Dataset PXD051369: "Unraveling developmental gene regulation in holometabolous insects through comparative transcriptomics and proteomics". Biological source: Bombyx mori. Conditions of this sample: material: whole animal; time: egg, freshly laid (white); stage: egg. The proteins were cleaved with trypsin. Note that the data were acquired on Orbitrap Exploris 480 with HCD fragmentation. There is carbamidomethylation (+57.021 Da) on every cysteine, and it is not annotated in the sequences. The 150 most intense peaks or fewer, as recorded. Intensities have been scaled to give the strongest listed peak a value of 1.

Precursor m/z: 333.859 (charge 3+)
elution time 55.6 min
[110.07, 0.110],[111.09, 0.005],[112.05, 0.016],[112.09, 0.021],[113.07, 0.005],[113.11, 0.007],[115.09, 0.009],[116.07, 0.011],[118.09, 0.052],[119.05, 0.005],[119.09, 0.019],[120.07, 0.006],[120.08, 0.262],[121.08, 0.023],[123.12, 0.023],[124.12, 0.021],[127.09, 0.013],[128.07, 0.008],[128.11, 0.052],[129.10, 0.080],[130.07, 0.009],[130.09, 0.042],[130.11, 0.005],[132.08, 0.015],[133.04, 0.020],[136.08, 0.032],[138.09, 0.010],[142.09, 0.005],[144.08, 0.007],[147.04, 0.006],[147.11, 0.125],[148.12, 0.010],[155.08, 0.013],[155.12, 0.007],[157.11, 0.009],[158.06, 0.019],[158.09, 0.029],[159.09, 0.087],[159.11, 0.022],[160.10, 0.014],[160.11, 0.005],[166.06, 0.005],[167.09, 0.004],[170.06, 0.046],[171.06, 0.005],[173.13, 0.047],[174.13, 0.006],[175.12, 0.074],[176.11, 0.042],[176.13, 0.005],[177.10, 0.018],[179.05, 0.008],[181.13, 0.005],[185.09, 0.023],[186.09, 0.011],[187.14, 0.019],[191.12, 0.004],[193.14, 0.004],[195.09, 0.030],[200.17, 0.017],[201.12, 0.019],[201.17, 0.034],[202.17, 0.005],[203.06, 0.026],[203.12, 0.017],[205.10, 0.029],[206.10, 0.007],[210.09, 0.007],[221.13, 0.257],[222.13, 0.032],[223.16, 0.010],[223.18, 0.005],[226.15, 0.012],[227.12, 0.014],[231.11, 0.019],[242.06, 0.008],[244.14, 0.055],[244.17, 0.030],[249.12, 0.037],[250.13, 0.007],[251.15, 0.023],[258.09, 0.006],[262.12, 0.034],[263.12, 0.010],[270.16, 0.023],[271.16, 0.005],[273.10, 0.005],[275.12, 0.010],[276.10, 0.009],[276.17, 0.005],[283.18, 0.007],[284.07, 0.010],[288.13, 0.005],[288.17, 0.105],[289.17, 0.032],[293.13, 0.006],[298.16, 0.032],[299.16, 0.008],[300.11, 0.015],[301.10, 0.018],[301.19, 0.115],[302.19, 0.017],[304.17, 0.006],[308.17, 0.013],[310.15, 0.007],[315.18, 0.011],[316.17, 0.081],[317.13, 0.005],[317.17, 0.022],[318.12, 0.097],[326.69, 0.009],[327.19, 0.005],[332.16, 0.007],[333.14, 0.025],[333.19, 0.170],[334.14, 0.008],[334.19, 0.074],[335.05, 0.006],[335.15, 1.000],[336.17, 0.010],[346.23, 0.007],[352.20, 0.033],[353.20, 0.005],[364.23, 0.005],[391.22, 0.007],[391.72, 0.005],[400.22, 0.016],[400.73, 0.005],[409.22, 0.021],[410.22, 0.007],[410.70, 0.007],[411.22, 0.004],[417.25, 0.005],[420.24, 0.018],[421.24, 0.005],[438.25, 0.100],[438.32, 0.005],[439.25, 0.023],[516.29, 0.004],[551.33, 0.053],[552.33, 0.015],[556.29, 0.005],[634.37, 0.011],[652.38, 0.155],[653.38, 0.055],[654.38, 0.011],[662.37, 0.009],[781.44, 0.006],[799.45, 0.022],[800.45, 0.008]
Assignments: 110.07 immonium H; 120.08 immonium F; 121.08 immonium F M+1; 129.10 y1-H2O; 130.09 y1-NH3; 130.11 y1-H2O M+1; 147.11 y1; 148.12 y1 M+1; 173.13 a2; 174.13 a2 M+1; 201.12 b2; 226.15 y2-H2O; 244.17 y2; 276.17 y5 2+; 283.18 y3-H2O; 301.19 y3; 302.19 y3 M+1; 308.17 IHG internal; 326.69 y6 2+; 327.19 y6 2+ M+1; 352.20 TIH internal; 353.20 TIH internal M+1; 391.22 y7-H2O 2+; 391.72 y7-H2O 2+ M+1; 400.22 y7 2+; 400.73 y7 2+ M+1; 409.22 TIHG internal; 420.24 y4-H2O; 421.24 y4-H2O M+1; 438.25 y4; 439.25 y4 M+1; 551.33 y5; 552.33 y5 M+1; 634.37 y6-H2O; 652.38 y6; 653.38 y6 M+1; 654.38 y6 M+2; 781.44 y7-H2O; 799.45 y7; 800.45 y7 M+1
Best candidate: VTFTIHGPK
Estimated probability: 0.99
Calculated mass: 998.5549 Da; Explained intensity: 31%; Bond coverage: 7 of 8; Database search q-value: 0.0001; Precursor neutral mass: 998.555 Da